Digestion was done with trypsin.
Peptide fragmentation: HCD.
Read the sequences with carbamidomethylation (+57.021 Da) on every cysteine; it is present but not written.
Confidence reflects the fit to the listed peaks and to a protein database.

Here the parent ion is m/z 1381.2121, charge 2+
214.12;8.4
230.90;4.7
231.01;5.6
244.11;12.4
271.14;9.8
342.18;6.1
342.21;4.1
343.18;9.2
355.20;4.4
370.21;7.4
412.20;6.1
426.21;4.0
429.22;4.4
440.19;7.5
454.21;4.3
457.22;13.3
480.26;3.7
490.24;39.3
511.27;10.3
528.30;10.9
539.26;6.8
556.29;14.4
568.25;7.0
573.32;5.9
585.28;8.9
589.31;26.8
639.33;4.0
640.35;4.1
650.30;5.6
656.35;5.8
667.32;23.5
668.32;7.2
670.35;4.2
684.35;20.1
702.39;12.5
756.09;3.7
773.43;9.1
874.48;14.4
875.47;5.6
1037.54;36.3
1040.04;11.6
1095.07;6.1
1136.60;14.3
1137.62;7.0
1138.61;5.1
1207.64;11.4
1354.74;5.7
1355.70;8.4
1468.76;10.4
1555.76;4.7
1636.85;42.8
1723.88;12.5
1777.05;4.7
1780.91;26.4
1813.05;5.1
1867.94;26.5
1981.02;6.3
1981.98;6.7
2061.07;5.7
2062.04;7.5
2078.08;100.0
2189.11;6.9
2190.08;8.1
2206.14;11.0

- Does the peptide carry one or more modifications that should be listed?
  No, none to report.

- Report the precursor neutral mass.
  2760.410 Da; that is (m/z − 1.00728) times 2.

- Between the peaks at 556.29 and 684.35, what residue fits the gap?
  Peak-to-peak difference 128.06; matches glutamine (Q), residue mass 128.06.

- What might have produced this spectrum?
  WGVNVQPLSGSPANFAVYTAIVGSNGR [confident, 99%]

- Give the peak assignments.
  490.24 is y5; 589.31 is y6; 702.39 is y7; 773.43 is y8; 874.48 is y9; 1037.54 is y10; 1136.60 is y11; 1207.64 is y12; 1468.76 is y14; 1636.85 is y16; 1723.88 is y17; 1780.91 is y18; 1867.94 is y19; 1981.02 is y20; 2078.08 is y21; 2206.14 is y22; 244.11 is b2; 343.18 is b3; 457.22 is b4; 556.29 is b5; 684.35 is b6; 2189.11 is y22-17; 440.19 is b4-17; 539.26 is b5-17; 667.32 is b6-17; 429.22 is a4; 528.30 is a5; 656.35 is a6; 214.12 is int(VN); 271.14 is int(GVN); 342.18 is int(NVQ); 355.20 is int(PLSG); 370.21 is int(GVNV)

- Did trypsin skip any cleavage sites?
  Missed sites: 0.